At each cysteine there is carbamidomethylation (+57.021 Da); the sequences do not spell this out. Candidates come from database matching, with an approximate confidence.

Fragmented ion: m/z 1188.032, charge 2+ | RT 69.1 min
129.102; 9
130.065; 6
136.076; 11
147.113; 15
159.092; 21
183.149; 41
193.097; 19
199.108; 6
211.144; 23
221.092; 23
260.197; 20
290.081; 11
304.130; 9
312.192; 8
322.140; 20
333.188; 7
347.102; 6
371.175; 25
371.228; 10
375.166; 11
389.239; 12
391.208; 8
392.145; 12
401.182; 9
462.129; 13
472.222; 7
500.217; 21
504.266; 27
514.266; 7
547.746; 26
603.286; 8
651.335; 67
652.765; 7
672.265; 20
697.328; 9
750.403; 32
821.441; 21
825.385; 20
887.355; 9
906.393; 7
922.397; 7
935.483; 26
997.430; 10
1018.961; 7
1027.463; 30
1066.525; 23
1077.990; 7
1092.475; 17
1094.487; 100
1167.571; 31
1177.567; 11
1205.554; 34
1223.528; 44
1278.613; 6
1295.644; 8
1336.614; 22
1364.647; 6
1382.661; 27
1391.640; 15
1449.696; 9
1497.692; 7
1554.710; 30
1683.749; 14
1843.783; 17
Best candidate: GYTPICEGDSQTMNAVFDELK (0.99)
Formula: C101H155N25O37S2 | Calculated monoisotopic mass: 2374.0457 Da | Share of listed intensity explained: 64% | Bonds covered: 17 of 20 | Taxon: Dehalobacter restrictus | Precursor neutral mass: 2374.049 Da
Peak annotations: y1-18 = 129.102, imm(Y) = 136.076, y1 = 147.113, PI-28 internal = 183.149, a2 = 193.097, TP internal = 199.108, PI internal = 211.144, b2 = 221.092, y2 = 260.197, CE internal = 290.081, b3-18 = 304.130, TPI internal = 312.192, b3 = 322.140, CEG internal = 347.102, PIC internal = 371.175, y3-18 = 371.228, y3 = 389.239, FDE internal = 392.145, b4-18 = 401.182, CEGD internal = 462.129, TPIC internal = 472.222, PICE internal = 500.217, y4 = 504.266, b5-18 = 514.266, y5 = 651.335, PICEGD internal = 672.265, y6 = 750.403, y7 = 821.441, y16(2+) = 922.397, y8 = 935.483, y18(2+) = 1027.463, y9 = 1066.525, y19(2+) = 1077.990, y10 = 1167.571, y11-17 = 1278.613, y12-18 = 1364.647, y12 = 1382.661, y13 = 1497.692, y14 = 1554.710, y15 = 1683.749, y16 = 1843.783

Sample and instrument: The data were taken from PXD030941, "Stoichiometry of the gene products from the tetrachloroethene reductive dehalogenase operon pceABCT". This sample is of Dehalobacter restrictus origin. Proteins were cut into peptides with trypsin. The mass spectrometer used was Orbitrap Exploris 480, with HCD as the fragmentation method.